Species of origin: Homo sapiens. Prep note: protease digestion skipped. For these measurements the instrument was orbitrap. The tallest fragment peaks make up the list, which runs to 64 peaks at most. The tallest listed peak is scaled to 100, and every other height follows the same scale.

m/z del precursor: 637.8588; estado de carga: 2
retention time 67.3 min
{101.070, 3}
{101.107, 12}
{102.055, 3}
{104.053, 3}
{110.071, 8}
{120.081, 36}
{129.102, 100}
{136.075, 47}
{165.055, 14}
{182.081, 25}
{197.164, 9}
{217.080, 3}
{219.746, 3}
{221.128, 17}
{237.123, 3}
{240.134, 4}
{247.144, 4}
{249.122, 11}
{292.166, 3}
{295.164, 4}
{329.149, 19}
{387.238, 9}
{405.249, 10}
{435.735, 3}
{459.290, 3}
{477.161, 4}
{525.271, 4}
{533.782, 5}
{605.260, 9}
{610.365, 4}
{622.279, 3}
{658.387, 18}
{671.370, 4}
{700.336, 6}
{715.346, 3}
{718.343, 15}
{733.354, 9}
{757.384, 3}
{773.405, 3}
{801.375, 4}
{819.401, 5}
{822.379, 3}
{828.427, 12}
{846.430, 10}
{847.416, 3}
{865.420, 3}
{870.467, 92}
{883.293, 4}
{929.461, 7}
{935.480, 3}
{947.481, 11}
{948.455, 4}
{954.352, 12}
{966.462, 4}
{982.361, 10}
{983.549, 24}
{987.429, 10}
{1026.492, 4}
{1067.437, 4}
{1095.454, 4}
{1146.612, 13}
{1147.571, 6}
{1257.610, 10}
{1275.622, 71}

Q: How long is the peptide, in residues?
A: Number of residues: 10.

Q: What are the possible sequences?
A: KYLPDIQERL (confident, 99%)

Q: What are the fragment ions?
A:
658.387  y5
870.467  y7
435.735  y7 2+
983.549  y8
1146.612  y9
292.166  b2
405.249  b3
387.238  b3-H2O
101.107  a1
101.070  immonium Q
102.055  immonium E
136.075  immonium Y

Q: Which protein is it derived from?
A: Protein DOP1A (DOP1A, Q5JWR5), residues 2195 to 2204.

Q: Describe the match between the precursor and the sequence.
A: A theoretical m/z of 637.8588 puts the error at 0.0 ppm.

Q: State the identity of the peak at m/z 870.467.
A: m/z 870.467 is y7: the last 7 residues (PDIQERL), charge 1+.

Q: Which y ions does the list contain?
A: y5, y7, y8 and y9.